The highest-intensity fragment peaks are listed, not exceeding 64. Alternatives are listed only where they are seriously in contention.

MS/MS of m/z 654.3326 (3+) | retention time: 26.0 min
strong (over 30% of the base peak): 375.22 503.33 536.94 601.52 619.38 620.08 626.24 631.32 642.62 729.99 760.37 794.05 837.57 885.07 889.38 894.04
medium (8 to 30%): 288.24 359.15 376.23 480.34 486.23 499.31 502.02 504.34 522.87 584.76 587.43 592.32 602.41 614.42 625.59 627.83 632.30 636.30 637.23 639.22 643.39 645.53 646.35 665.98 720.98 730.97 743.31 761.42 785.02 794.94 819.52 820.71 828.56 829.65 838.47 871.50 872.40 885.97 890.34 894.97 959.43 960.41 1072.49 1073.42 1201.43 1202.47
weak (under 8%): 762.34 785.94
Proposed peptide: KAEGLTTEELEEQQSLR (almost certain, 99%)
Modified residues: none
Formula: C81H137N23O33
Monoisotopic mass: 1959.9749 Da
Precursor mass error: +0.5 ppm
Bonds covered: 9 of 16
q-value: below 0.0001
Protein: UPF0291 protein PTZ04_11980 (PTZ04_11980, A0ABT5UPU0)
Position in protein: 18-34
Measured neutral mass: 1959.976 Da
Order not shown by the fragments: K1-L5, T6-E9
Matched peaks:
288.24: y2
375.22: y3
376.23: y3 isotope
480.34: b9(2+)
486.23: y4-17
499.31: b5
502.02: y8(2+)
503.33: y4
504.34: y4 isotope
536.94: b10(2+)
592.32: b11-18(2+)
601.52: b11(2+)
631.32: y5
632.30: y5 isotope
665.98: b12(2+)
720.98: b13-18(2+)
729.99: b13(2+)
743.31: y6-17
760.37: y6
761.42: y6 isotope
785.02: b14-18(2+)
794.05: b14(2+)
828.56: b15-18(2+)
837.57: b15(2+)
885.07: b16-18(2+)
889.38: y7
890.34: y7 isotope
894.04: b16(2+)
959.43: b9
960.41: b9 isotope
1072.49: b10

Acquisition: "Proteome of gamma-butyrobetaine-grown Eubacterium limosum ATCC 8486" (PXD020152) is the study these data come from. The biological material was derived from Eubacterium limosum. Conditions of this sample: strain: ATCC 8486; genome: CP019962.1; material: cells; treatment: gamma-butyrobetaine as growth substrate; dose: 50 mM; medium: defined anaerobic low salt medium. Proteolysis was carried out with trypsin. Measured on Orbitrap Fusion. Fragment m/z values are accurate only to about 0.5.